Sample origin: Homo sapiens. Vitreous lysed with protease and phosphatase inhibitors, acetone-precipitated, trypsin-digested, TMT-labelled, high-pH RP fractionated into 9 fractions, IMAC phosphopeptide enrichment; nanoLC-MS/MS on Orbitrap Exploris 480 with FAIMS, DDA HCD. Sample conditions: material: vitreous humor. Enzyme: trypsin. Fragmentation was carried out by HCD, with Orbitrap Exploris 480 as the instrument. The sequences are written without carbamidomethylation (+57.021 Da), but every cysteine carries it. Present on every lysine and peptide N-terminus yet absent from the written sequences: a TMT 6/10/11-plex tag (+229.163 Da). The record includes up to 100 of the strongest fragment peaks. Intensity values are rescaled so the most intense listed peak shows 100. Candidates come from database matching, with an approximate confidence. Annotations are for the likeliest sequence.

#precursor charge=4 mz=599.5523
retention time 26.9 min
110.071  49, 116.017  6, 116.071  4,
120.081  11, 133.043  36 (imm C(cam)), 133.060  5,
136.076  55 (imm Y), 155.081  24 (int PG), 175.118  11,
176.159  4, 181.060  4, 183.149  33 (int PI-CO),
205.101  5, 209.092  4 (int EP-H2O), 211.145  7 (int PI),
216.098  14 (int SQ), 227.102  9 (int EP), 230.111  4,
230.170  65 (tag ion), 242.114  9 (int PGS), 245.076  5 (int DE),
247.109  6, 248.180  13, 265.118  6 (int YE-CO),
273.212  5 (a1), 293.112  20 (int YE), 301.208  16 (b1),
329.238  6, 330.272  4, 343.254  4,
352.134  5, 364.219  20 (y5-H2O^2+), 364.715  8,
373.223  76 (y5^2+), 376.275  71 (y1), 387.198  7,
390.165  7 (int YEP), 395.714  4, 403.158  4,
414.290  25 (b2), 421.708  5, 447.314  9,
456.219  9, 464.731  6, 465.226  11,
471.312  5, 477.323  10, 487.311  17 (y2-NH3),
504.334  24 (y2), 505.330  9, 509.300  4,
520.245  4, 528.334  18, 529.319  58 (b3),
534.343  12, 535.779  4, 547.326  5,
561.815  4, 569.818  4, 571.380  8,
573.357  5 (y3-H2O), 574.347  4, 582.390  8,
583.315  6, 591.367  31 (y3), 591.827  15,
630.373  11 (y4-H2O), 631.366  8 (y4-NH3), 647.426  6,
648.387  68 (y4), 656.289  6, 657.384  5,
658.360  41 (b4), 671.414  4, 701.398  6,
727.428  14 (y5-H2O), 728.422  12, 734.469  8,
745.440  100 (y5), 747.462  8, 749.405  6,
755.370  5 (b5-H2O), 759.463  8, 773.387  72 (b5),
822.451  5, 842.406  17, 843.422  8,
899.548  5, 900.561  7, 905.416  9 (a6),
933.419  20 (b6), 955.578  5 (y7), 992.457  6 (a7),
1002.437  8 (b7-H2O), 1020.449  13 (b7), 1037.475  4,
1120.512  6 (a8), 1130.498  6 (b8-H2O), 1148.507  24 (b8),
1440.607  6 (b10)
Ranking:
#1 AIDEDCSQYEPIPGSQK (99%)
Modifications: only the fixed ones
Chemical formula: C97[13C]8H165N23[15N]2O36S
Mass error: +0.9 ppm
Share of listed intensity explained: 71%
Observed mass: 2394.180 Da
Stretches of unproven order: Y9-E10, P11-I12